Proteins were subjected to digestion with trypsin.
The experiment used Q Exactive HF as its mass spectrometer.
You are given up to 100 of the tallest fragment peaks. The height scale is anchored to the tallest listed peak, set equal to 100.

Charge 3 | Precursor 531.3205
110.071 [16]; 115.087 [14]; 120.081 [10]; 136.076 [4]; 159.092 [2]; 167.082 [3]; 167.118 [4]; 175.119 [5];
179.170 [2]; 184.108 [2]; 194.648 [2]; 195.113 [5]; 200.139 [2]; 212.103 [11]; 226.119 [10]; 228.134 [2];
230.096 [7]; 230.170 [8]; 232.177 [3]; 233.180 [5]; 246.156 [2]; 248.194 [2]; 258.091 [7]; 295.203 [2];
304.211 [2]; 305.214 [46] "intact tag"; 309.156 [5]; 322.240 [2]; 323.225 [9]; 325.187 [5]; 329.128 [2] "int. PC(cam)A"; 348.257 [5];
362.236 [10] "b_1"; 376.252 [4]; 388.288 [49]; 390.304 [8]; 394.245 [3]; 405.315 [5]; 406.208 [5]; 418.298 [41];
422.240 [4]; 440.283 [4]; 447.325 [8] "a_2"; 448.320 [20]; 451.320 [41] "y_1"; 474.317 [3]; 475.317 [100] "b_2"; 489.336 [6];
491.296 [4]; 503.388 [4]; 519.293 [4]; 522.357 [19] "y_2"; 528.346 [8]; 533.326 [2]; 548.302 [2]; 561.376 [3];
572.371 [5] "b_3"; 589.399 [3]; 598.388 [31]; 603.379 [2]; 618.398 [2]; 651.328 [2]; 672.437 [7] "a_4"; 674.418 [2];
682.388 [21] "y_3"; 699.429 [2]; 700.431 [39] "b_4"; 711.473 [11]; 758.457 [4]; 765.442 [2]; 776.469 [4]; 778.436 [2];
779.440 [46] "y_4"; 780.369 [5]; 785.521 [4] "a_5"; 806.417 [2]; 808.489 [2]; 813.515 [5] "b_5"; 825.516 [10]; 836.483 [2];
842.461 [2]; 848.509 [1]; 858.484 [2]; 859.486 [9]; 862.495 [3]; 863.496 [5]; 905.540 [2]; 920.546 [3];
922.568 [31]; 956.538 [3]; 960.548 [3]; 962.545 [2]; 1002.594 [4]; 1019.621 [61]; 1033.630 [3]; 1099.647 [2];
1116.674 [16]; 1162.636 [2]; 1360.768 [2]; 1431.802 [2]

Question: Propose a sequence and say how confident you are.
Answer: (tmtpro)-GIPQLPC(cam)AK(tmtpro), probability 99%

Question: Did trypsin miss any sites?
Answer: It has none.

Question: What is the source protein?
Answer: E3 ubiquitin-protein ligase SH3RF1 (Sh3rf1, Q71F54), residues 132 to 140.

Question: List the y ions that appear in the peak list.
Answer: y1, y2, y3 and y4.